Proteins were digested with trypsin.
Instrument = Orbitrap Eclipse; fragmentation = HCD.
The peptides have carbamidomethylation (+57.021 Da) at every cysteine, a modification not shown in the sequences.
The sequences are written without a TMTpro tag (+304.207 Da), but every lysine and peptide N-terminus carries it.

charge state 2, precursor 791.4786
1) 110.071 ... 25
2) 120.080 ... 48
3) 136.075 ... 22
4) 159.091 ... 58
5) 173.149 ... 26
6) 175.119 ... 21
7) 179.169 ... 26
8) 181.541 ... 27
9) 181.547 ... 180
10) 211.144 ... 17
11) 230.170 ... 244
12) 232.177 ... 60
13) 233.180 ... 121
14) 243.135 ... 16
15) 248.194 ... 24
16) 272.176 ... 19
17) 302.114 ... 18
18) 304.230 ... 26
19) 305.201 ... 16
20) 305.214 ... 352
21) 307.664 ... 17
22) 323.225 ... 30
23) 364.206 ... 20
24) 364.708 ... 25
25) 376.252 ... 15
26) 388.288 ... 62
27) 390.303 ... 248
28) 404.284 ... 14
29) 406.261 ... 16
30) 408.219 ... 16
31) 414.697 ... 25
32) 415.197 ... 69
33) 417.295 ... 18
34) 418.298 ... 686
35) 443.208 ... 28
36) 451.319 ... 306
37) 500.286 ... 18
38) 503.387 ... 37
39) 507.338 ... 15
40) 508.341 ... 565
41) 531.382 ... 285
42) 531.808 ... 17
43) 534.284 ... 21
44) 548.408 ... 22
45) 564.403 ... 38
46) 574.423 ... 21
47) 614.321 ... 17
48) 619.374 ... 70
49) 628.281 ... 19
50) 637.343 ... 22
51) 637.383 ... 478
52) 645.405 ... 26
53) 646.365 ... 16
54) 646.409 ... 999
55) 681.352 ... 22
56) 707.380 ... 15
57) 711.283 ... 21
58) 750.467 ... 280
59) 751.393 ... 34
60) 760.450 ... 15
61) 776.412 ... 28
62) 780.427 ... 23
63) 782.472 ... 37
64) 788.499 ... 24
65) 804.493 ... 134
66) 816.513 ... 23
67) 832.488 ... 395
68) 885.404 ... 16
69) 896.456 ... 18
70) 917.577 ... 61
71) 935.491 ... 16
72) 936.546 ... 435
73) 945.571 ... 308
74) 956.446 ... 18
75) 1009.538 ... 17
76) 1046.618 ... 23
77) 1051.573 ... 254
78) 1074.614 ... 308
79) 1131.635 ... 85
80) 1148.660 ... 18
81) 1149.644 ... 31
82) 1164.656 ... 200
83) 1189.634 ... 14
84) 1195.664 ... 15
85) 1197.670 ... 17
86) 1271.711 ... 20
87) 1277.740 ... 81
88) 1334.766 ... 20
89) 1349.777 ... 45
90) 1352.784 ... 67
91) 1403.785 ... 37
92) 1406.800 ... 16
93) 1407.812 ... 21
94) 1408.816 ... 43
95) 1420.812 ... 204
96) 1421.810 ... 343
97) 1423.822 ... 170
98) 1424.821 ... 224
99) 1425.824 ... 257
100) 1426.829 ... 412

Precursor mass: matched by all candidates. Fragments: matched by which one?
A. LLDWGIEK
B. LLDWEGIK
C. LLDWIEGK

LLDWIEGK, listed as C.

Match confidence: confident, 99%
Explained peaks: y1 451.319, y2 508.341, y3 637.383, y4 750.467, y5 936.546, y6 1051.573, y7 1164.656, b1 418.298, b2 531.382, b3 646.409, b4 832.488, b5 945.571, b6 1074.614, b7 1131.635, y3-H2O 619.374, a1 390.303, a2 503.387, a4 804.493, a5 917.577, a6 1046.618, parent-H2O++ 782.472, int IE 243.135, int DW 302.114, int LDW 415.197, imm(W) 159.091, intact tag 305.214